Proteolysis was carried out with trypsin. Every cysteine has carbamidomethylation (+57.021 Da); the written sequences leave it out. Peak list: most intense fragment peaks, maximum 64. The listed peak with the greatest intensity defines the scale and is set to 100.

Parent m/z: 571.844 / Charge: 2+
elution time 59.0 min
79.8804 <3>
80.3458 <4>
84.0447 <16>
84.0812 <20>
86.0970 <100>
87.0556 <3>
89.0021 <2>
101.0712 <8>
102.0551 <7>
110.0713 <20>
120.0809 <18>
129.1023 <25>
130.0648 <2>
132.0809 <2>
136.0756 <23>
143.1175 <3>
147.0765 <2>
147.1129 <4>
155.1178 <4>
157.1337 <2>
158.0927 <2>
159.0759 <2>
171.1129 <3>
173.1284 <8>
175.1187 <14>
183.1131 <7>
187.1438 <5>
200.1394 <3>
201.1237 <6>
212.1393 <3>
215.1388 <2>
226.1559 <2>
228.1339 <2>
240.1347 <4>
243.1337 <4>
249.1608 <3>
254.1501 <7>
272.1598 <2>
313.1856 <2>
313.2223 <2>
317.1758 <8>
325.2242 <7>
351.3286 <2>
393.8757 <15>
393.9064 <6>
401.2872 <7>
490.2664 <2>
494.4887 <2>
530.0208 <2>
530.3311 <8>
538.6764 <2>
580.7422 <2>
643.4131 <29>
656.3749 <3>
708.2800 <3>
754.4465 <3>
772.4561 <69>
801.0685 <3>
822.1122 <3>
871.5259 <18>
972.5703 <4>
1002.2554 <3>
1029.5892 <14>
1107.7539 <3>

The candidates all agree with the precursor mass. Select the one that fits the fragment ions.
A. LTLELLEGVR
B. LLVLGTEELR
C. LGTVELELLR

C. Compare the matched b and y ions: 3 for A, 2 for B and 10 for C.

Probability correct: 0.99
Peak identities: E-18 immonium (84.0447), L/I immonium (86.0970), E immonium (102.0551), a2 (143.1175), y1-17 (158.0927), internal-GT (159.0759), b2 (171.1129), internal-TV-28 (173.1284), y1 (175.1187), internal-TV-18 (183.1131), internal-TV (201.1237), internal-EL-28 (215.1388), internal-EL (243.1337), b3-18 (254.1501), b3 (272.1598), y3 (401.2872), y4 (530.3311), y5 (643.4131), y6-18 (754.4465), y6 (772.4561), y7 (871.5259), y8 (972.5703), y9 (1029.5892)